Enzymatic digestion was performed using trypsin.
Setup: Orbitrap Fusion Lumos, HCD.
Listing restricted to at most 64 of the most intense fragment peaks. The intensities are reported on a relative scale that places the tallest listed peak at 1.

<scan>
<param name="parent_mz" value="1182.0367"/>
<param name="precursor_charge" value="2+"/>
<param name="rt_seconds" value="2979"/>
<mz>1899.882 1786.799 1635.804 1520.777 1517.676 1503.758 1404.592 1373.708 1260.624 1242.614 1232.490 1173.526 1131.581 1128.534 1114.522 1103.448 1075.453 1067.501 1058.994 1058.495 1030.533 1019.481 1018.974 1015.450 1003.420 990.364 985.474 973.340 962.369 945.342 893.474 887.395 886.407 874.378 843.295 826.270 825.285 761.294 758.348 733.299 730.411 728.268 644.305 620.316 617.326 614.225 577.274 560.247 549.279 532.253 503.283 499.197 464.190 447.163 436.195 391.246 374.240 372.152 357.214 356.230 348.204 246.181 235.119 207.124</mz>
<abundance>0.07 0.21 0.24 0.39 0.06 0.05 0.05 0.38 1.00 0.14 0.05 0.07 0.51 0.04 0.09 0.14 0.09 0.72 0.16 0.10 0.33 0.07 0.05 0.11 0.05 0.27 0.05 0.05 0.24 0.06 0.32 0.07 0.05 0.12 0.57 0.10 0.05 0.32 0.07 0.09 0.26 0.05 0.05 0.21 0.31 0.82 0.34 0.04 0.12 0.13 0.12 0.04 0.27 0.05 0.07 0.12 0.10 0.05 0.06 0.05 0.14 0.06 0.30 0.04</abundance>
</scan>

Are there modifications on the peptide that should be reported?
Yes, report trioxidation on C6.

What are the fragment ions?
246.18 [y2 +VK] | 374.24 [y3 +Q] | 503.28 [y4 +E] | 617.33 [y5 +N] | 730.41 [y6 +L] | 893.47 [y7 +Y] | 1030.53 [y8 +H] | 1131.58 [y9 +T] | 1260.62 [y10 +E] | 1373.71 [y11 +I] | 1520.78 [y12 +F] | 1635.80 [y13 +D] | 1786.80 [y14 +C[Trioxidation]] | 1899.88 [y15 +L] | 1018.97 [y16 2+ +H] | 1067.50 [y17 2+ +P] | 464.19 [b4] | 577.27 [b5 +L] | 728.27 [b6 +C[Trioxidation]] | 843.30 [b7 +D] | 990.36 [b8 +F] | 1103.45 [b9 +I] | 1232.49 [b10 +E] | 356.23 [y3-H2O] | 357.21 [y3-NH3] | 1242.61 [y10-H2O] | 1503.76 [y12-NH3] | 1058.50 [y17-H2O 2+] | 1058.99 [y17-NH3 2+] | 447.16 [b4-NH3] | 560.25 [b5-NH3] | 825.29 [b7-H2O] | 826.27 [b7-NH3] | 973.34 [b8-NH3] | 436.20 [a4] | 549.28 [a5] | 962.37 [a8] | 1075.45 [a9] | 1173.53 [prec-NH3 2+] | 207.12 [internal-PH-CO] | 235.12 [internal-PH] | 348.20 [internal-PHL] | 372.15 [internal-NEQ] | 499.20 [internal-PHLC[Trioxidation]] | 614.23 [internal-PHLC[Trioxidation]D] | 761.29 [internal-PHLC[Trioxidation]DF] | 1019.48 [y16 2+ isotope]

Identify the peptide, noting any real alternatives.
1. NDPHLC[Trioxidation]DFIETHYLNEQVK (0.90)

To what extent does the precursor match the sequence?
The theoretical m/z is 1182.0341, which gives an error of +2.2 ppm.

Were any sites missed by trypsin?
No.